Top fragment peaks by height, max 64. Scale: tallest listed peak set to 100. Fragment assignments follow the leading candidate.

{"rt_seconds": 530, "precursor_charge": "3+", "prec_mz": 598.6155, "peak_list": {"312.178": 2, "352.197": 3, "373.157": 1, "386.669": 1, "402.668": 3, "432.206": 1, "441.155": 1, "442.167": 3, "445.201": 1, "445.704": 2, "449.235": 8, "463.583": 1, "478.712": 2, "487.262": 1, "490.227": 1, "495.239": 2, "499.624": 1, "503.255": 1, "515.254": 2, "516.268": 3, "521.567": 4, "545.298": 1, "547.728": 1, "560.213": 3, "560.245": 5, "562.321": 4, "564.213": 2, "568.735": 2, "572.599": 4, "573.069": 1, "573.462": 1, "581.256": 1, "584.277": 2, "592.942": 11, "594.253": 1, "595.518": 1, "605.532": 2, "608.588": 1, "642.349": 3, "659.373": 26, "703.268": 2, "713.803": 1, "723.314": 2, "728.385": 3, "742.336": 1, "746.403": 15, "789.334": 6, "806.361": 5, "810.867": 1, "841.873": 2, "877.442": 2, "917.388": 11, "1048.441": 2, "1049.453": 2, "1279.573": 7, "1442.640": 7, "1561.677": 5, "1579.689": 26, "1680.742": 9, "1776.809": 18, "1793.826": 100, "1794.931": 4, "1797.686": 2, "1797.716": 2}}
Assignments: 312.18 = y2 +HR | 449.24 = y3 +H | 562.32 = y4 +L | 659.37 = y5 +P | 746.40 = y6 +S | 877.44 = y7 +M | 503.26 = y8^2 +Q | 1279.57 = y10 +C[+57.0215]N | 1442.64 = y11 +Y | 1579.69 = y12 +H | 1680.74 = y13 +T | 352.20 = b3 +LTH | 515.25 = b4 +Y | 789.33 = b6 +C[+57.0215]N | 917.39 = b7 +Q | 1048.44 = b8 +M | 432.21 = y3-NH3 | 545.30 = y4-NH3 | 642.35 = y5-NH3 | 728.39 = y6-H2O | 1561.68 = y12-H2O | 487.26 = a4 | 592.94 = precursor-NH3^3 | 1793.83 = precursor | 1049.45 = b8+i
Peptide candidates:
  LTHYC[+57.0215]NQMSPLHHR: 99%
Modifications: carbamidomethylation on C5
Precursor error: -0.2 ppm
Backbone bonds with an ion: 11 of 13
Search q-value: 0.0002
Protein's organism: Akkermansia muciniphila
Precursor neutral mass: 1792.825 Da
Peptide ends: one end was not made by the enzyme

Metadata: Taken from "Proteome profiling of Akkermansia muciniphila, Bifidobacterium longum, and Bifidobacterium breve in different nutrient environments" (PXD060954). The sample was prepared from Akkermansia muciniphila ATCC BAA-835. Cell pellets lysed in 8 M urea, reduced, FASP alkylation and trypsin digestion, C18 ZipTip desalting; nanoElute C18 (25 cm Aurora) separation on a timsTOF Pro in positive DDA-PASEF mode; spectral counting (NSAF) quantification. Experimental condition: strain: ATCC BAA-835; treatment: monoculture; medium: BHI base medium; material: cell pellet; time: 24 h. Protein cleavage by trypsin. Acquisition instrument: timsTOF Pro.